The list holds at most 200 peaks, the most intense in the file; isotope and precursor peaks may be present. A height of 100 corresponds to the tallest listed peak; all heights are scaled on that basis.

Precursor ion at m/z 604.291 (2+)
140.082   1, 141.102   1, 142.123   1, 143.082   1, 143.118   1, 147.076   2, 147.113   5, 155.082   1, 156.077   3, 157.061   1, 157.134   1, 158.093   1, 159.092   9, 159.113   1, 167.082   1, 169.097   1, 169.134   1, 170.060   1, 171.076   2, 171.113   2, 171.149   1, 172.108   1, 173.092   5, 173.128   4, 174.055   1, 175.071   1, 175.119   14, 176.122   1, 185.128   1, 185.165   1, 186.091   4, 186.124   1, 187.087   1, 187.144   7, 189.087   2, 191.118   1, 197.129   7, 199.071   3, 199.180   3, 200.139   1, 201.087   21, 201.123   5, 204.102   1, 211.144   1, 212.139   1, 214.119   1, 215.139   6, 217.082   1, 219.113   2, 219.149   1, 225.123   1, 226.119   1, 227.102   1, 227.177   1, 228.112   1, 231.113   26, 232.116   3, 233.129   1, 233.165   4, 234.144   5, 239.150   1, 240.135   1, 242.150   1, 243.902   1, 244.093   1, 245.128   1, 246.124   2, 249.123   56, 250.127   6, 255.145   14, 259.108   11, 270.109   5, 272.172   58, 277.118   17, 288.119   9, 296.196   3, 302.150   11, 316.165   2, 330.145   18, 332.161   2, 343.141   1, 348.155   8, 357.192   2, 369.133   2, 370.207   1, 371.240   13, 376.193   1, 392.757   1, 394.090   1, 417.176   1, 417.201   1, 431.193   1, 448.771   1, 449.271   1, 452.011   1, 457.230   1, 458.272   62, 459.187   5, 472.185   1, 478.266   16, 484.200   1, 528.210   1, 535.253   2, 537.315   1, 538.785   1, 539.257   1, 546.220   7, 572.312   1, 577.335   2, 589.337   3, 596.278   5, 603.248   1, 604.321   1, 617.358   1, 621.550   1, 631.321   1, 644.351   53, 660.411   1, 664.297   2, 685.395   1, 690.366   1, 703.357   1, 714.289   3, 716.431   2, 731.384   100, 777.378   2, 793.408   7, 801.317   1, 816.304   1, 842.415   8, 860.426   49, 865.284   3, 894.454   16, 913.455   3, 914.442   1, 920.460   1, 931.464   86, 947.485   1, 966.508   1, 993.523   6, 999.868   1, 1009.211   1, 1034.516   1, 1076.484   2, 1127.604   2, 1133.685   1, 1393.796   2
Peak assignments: y1 = 175.119, y2 = 272.172, y3 = 371.240, y4 = 458.272, y5 = 644.351, y6 = 731.384, y7 = 860.426, y8 = 931.464, b2 = 277.118, b3 = 348.155, y1-NH3 = 158.093, y2-NH3 = 255.145, y6-H2O²⁺ = 357.192, y7-H2O = 842.415, y8-H2O = 913.455, y8-NH3 = 914.442, y8-H2O²⁺ = 457.230, b2-H2O = 259.108, b3-H2O = 330.145, b4-H2O = 459.187, b5-H2O = 546.220, a2 = 249.123, internal-VP-CO = 169.134, internal-AE-CO = 173.092, internal-ES-CO = 189.087, internal-FA-CO = 191.118, internal-VP = 197.129, internal-ES-H2O = 199.071, internal-AE = 201.087, internal-ES = 217.082, internal-FA = 219.113, internal-AES-H2O = 270.109, internal-AES = 288.119, imm W = 159.092, y1 M+1 = 176.122, a2 M+1 = 250.127
Potential peptides:
* EFAESWSVPR (prob. 0.99)
PTMs: none
Molecular formula: C55H78N14O17
Bonds covered: 8 of 9
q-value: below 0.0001
Protein: Neugrin (Ngrn, Q99KS2)
Organism: Mus musculus
Neutral mass: 1206.567 Da
Residues whose order the peaks leave open: E1-F2

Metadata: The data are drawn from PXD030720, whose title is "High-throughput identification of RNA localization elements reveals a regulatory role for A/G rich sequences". This one is from Mus musculus. Conditions of this sample: material: RNA pull-down eluate from differentiated neuronal cell lysate; extract: desthiobiotinylated RNA affinity purification. Protease: trypsin. Instrument for these spectra: Q Exactive HF. Fragments with a clear isotope pattern were recalculated as singly charged ions.